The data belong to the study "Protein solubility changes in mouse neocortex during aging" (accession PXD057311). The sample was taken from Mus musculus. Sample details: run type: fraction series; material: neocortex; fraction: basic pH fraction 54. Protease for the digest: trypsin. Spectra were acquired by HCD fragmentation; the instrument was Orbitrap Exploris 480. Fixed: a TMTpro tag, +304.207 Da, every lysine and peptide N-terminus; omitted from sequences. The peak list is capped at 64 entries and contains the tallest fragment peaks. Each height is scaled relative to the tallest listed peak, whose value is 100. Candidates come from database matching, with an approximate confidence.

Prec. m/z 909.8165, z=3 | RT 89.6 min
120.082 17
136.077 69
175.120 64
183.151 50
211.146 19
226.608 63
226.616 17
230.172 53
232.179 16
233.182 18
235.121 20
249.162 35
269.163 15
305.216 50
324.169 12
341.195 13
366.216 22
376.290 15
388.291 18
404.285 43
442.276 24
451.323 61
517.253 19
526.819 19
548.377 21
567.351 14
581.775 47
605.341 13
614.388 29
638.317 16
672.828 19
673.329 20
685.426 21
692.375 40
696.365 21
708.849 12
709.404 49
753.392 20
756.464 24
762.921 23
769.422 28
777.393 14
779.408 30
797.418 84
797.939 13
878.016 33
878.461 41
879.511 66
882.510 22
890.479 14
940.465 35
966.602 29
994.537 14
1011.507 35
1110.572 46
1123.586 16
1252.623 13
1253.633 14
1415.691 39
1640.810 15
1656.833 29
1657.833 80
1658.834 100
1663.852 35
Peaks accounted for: y(1) +K (451.323); y(2) +Y (614.388); y(3) +A (685.426); y(4) +A (756.464); y(6) +PI (966.602); b(1) +H (442.276); b(2) +Y (605.341); b(3) +S (692.375); b(6)^2 +PED (517.253); b(7)^2 +E (581.775); b(8)^2 +L (638.317); b(9)-H2O^2 (672.828); b(10)-H2O (1415.691); Imm-Y (136.077); cleaved tag (305.216); b(9)-H2O^2+i (673.329)
ID: HYSPEDELSAEAQPIAAYK
Posterior probability: 99%
PTMs: only the fixed ones
Elemental formula: C110[13C]14H189N25[15N]4O39
Explained intensity: 26%
Bond coverage: 11 of 18
Stretches of unproven order: P4-D6, S9-Q13, P14-I15